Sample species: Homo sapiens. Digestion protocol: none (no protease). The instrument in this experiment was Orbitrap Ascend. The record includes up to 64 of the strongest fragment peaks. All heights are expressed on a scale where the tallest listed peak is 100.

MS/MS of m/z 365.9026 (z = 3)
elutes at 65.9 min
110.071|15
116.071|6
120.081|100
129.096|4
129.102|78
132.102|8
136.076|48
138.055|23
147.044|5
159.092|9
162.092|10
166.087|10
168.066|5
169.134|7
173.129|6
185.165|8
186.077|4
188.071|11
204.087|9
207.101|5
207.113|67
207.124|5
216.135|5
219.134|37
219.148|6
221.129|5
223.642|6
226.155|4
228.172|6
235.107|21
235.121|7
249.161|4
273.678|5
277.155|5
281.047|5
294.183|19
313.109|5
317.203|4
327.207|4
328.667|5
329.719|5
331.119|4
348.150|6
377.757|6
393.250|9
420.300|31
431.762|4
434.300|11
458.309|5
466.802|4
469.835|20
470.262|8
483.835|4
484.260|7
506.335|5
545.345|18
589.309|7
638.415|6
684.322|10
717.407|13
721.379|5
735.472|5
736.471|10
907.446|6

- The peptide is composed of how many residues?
  It contains 9 residues.

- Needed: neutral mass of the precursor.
  (m/z − 1.00728) × 3 = 1094.686 Da.

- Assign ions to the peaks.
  [(166.09, "y1"), (294.18, "y2"), (393.25, "y3"), (506.34, "y4"), (216.14, "b2"), (277.16, "y2-NH3"), (327.21, "b3-NH3"), (120.08, "imm F")]

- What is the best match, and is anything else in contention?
  KSKFVLVKF (99%)

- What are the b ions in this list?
  b2.

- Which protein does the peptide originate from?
  Endoplasmic reticulum resident protein 29 (ERP29, P30040), residues 52 to 60.

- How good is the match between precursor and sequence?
  m/z (calc) = 365.9023; error = +0.7 ppm.

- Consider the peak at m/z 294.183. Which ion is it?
  m/z 294.183: y2, the last 2 residues (KF), charge 1+.